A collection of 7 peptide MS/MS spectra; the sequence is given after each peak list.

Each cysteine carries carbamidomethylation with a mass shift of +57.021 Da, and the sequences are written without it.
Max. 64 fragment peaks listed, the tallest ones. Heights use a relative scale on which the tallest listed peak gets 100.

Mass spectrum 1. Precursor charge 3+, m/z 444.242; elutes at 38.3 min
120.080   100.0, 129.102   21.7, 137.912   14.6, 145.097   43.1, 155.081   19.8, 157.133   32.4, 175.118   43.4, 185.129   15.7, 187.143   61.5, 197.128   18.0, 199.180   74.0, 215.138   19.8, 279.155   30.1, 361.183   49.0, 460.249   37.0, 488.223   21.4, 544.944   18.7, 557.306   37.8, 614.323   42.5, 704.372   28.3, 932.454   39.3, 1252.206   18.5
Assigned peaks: 120.080 F immonium; 199.180 a(2); 187.143 int(IT-CO); 361.183 y(3); 175.118 y(1); 614.323 y(6); 932.454 y(10); 557.306 y(5); 460.249 y(4); 279.155 y(5)²⁺; 155.081 int(GP); 215.138 int(IT); 197.128 int(PV)
Best candidate: LITAGGGFGPVADR (0.85)
Elemental formula: C59H95N17O18
Bond coverage: 6 of 13
Source protein: carnitine O-palmitoyltransferase (cpt-1, Q9U2F2)

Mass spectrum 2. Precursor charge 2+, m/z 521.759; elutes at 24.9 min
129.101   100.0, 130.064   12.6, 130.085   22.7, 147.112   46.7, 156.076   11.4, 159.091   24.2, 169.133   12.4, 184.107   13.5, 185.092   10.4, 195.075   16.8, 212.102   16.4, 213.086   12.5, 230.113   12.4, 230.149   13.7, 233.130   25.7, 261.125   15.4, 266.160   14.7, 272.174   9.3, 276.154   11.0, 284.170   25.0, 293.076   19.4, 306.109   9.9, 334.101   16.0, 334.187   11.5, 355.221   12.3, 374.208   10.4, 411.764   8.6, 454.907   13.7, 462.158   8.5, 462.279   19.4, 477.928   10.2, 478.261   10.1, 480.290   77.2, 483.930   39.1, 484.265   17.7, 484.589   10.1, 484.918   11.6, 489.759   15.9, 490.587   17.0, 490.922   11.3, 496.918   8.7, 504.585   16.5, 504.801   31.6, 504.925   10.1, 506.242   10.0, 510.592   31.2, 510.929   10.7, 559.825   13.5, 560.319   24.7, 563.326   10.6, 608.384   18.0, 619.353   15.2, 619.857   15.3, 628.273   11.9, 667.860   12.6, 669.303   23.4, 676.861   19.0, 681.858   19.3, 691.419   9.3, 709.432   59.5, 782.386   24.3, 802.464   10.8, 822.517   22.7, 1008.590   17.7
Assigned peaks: 129.101 y(1)-H2O; 147.112 y(1); 233.130 a(2); 782.386 y(6); 669.303 y(5); 130.085 y(1)-NH3; 489.759 prec-CH4SO²⁺; 261.125 b(2); 276.154 y(2); 374.208 b(3); 506.242 y(4)
Best candidate: M[+15.9949]LLYTEEK (0.99)
Elemental formula: C46H75N9O16S
Bond coverage: 5 of 7
Source protein: RRM domain-containing protein (hrpc-1, Q9TZI2)

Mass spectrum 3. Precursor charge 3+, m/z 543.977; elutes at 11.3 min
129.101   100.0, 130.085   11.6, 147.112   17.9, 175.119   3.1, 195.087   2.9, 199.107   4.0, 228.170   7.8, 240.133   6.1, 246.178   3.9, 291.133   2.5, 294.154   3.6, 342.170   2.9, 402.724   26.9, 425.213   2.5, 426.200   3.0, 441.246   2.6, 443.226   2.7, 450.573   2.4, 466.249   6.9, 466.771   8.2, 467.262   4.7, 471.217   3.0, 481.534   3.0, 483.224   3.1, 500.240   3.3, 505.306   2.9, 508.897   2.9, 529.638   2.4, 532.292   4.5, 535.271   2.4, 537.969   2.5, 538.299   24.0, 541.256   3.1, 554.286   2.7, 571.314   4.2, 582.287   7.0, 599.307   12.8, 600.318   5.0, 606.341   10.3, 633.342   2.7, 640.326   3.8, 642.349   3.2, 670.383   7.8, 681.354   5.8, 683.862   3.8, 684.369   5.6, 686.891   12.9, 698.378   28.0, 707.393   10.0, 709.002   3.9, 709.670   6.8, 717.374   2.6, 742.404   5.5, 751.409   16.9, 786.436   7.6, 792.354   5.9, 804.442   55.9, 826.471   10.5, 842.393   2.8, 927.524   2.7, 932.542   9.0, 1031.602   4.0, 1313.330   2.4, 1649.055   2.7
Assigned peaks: 129.101 y(1)-H2O; 804.442 y(8); 698.378 b(7); 402.724 y(8)²⁺; 538.299 prec-NH3³⁺; 147.112 y(1); 751.409 y(15)²⁺; 686.891 y(14)²⁺; 599.307 b(6); 130.085 y(1)-NH3; 826.471 b(8); 606.341 y(6); 707.393 y(7); 932.542 y(9); 466.771 y(9)²⁺; 228.170 y(2)-H2O; 670.383 a(7); 786.436 y(8)-H2O; 582.287 b(6)-NH3; 240.133 b(2)-H2O; 681.354 b(7)-NH3; 684.369 b(14)-H2O²⁺ M+1; 742.404 b(15)²⁺; 571.314 a(6); 199.107 int(PT); 1031.602 y(10); 246.178 y(2); 683.862 b(14)-H2O²⁺; 500.240 b(5); 642.349 b(13)²⁺; 426.200 b(4)-NH3; 443.226 b(4); 633.342 b(13)-H2O²⁺; 425.213 b(4)-H2O; 537.969 prec-H2O³⁺
Best candidate: KEGQGVVKPTTGTTVK (0.99)
Elemental formula: C70H124N20O24
Bond coverage: 12 of 15
Source protein: peptidylprolyl isomerase (fkb-6, O45418)

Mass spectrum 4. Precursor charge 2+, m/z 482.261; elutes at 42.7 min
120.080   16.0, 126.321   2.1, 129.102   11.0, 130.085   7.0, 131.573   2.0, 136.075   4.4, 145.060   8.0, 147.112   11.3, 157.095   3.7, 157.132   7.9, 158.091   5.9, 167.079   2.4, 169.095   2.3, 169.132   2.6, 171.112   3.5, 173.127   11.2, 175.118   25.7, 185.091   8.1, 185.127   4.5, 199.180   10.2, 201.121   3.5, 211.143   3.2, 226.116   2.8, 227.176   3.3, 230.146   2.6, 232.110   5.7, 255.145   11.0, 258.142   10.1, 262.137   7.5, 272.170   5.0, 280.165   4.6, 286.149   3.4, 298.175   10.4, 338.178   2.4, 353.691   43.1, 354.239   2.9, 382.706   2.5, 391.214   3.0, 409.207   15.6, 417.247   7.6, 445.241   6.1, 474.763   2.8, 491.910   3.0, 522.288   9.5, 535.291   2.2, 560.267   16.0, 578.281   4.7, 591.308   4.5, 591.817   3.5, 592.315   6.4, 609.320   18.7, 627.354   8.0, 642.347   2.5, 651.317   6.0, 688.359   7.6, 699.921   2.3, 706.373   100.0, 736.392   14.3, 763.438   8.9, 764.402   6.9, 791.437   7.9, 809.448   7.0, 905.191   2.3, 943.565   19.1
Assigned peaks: 706.373 y(6); 353.691 y(6)²⁺; 609.320 y(5); 120.080 F immonium; 560.267 int(PSLFD); 409.207 y(3); 147.112 y(1); 173.127 int(SL-CO); 129.102 y(1)-H2O; 298.175 int(IPS); 258.142 b(3); 522.288 y(4); 185.091 int(PS); 145.060 b(2); 688.359 y(6)-H2O; 262.137 y(2); 130.085 y(1)-NH3; 445.241 int(PSLF); 280.165 int(IPS-H2O); 591.308 y(5)-H2O; 157.095 int(PS-CO); 201.121 int(SL); 171.112 int(GI); 211.143 int(IP); 230.146 a(3); 167.079 int(PS-H2O)
Best candidate: SGIPSLFDK (0.99)
Elemental formula: C44H70N10O14
Bond coverage: 7 of 8
Source protein: Uncharacterized protein ZK643.5 (ZK643.5, P30651)

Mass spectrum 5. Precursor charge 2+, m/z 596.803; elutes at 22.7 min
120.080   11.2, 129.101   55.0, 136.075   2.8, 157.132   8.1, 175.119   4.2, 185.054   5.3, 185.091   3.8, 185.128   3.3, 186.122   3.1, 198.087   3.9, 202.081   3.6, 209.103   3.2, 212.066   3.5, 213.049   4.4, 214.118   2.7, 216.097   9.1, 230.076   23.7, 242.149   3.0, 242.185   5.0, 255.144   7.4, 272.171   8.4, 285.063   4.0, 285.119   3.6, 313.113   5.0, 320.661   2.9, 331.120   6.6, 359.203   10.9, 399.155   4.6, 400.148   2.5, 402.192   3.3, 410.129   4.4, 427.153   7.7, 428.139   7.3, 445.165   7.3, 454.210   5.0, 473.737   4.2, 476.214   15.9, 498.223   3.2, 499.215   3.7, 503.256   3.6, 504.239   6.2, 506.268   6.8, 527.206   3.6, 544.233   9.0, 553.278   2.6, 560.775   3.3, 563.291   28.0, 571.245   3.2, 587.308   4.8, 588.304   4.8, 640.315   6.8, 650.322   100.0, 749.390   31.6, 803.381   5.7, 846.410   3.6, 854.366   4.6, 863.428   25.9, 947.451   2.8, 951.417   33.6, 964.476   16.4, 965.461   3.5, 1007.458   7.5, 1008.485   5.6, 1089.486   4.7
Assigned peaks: 129.101 y(1)-H2O; 951.417 y(8); 476.214 y(8)²⁺; 120.080 F immonium; 242.185 b(2); 454.210 y(3); 854.366 y(7); 553.278 y(4)
Best candidate: LKPGDEVFCK (0.90)
Elemental formula: C53H85N13O16S
Bond coverage: 4 of 9
Source protein: NADPH-dependent diflavin oxidoreductase 1 (fre-1, M1ZMI3)

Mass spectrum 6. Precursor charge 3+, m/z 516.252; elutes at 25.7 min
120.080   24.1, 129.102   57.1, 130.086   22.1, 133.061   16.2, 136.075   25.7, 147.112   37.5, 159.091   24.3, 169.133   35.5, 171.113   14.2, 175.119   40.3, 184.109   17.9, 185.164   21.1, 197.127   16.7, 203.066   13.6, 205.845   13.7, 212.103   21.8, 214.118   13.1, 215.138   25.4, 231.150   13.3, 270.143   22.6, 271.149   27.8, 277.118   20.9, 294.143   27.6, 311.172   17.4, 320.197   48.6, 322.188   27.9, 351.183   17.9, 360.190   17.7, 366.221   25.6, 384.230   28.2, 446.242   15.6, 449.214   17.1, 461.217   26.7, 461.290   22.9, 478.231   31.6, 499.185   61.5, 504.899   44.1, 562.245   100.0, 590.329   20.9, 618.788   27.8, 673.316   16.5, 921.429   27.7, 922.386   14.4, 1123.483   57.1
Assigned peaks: 562.245 y(9)²⁺; 1123.483 y(9); 129.102 y(1)-H2O; 147.112 y(1); 169.133 int(PV-CO); 618.788 y(10)²⁺; 921.429 y(7); 294.143 b(3)-NH3; 461.217 y(7)²⁺; 159.091 W immonium; 461.290 y(3); 130.086 y(1)-NH3; 212.103 b(2); 590.329 y(4); 351.183 y(5)-H2O²⁺; 184.109 a(2); 360.190 y(5)²⁺; 311.172 b(3); 197.127 int(PV); 203.066 int(SD); 231.150 y(3)²⁺
Best candidate: NPVLSDSDEEWKK (0.99)
Elemental formula: C67H103N17O25
Bond coverage: 8 of 12
Source protein: TraB domain-containing protein (CELE_F38A5.2, H2KZA2)

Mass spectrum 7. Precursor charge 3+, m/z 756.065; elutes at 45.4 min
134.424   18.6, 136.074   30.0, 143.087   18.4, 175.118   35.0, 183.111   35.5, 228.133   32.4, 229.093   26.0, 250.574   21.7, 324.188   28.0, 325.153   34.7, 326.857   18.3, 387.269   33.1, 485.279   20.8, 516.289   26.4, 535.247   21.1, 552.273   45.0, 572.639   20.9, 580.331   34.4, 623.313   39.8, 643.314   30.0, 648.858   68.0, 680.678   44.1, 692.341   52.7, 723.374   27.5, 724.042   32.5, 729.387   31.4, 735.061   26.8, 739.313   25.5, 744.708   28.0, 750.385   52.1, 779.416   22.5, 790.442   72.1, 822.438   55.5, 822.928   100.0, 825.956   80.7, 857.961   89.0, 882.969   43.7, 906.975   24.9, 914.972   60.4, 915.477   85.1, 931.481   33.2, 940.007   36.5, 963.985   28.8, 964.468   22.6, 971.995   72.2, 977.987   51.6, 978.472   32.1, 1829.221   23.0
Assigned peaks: 857.961 y(14)²⁺; 915.477 y(15)²⁺ M+1; 825.956 y(14)-CH4SO²⁺; 971.995 y(16)²⁺; 648.858 y(10)²⁺; 914.972 y(15)²⁺; 822.438 y(13)²⁺; 692.341 b(7)-H2O; 750.385 prec-NH3³⁺; 552.273 b(5); 882.969 y(15)-CH4SO²⁺; 623.313 b(6); 183.111 a(2); 175.118 y(1); 580.331 y(9)²⁺; 387.269 y(3); 228.133 int(LN); 136.074 Y immonium; 324.188 b(3); 229.093 int(NN); 535.247 b(5)-NH3
Best candidate: [-17.0265]-QVLNNASM[+15.9949]IHQRPLYDVLR (0.90)
Elemental formula: C99H160N30O29S
Bond coverage: 8 of 18
Source protein: Eukaryotic translation initiation factor 4E-2 (ife-2, Q21693)

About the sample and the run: Organism: Caenorhabditis elegans. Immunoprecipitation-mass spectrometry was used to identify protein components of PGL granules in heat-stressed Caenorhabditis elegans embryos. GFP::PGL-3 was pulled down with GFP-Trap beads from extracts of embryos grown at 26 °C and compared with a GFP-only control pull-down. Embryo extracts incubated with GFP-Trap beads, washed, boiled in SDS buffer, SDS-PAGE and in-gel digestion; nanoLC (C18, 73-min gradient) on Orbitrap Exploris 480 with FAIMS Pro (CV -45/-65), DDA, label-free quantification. The protein sample was treated with trypsin for digestion. Instrument and fragmentation method: Orbitrap Exploris 480, HCD.